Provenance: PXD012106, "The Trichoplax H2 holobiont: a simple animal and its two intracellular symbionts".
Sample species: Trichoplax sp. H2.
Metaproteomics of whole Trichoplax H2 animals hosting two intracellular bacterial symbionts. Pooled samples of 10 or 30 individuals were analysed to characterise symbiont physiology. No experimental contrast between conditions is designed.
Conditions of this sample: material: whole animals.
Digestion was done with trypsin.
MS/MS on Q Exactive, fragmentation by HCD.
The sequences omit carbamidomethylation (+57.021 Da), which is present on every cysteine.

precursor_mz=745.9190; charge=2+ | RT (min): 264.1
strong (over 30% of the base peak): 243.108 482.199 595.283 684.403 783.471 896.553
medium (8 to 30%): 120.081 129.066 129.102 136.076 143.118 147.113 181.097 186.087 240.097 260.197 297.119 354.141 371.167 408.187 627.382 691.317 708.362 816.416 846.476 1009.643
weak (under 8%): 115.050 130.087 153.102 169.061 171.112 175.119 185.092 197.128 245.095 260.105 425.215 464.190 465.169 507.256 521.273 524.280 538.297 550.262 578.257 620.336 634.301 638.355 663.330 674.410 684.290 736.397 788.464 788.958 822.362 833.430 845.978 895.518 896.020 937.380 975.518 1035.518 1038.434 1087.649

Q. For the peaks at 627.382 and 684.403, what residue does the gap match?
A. They sit 57.021 apart, and that matches glycine (G) (residue mass 57.021).

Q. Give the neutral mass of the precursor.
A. Computed: 1489.823 Da. Method: (m/z − 1.00728) × 2.

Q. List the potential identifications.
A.
1) [Gln->pyro-Glu]-QQGGQLIVGPGNVLK | 0.99

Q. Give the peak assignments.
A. y1 (147.113) | y2 (260.197) | y6 (627.382) | y7 (684.403) | y8 (783.471) | y9 (896.553) | y10 (1009.643) | b2 (240.097) | b3 (297.119) | b4 (354.141) | b5 (482.199) | b6 (595.283) | b7 (708.362) | y1-H2O (129.102) | y1-NH3 (130.087) | b5-H2O (464.190) | b5-NH3 (465.169) | b6-NH3 (578.257) | internal-GG (115.050) | internal-QG (186.087) | internal-QGG (243.108) | internal-QGGQ (371.167)

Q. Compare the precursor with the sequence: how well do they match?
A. Against the calculated m/z of 745.9199, the error is -1.2 ppm.

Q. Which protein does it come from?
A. Uncharacterized protein (TRIADDRAFT_58025, B3S2H3, Trichoplax adhaerens), residues 159 to 173.

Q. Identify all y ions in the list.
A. y1, y2, y6, y7, y8, y9 and y10.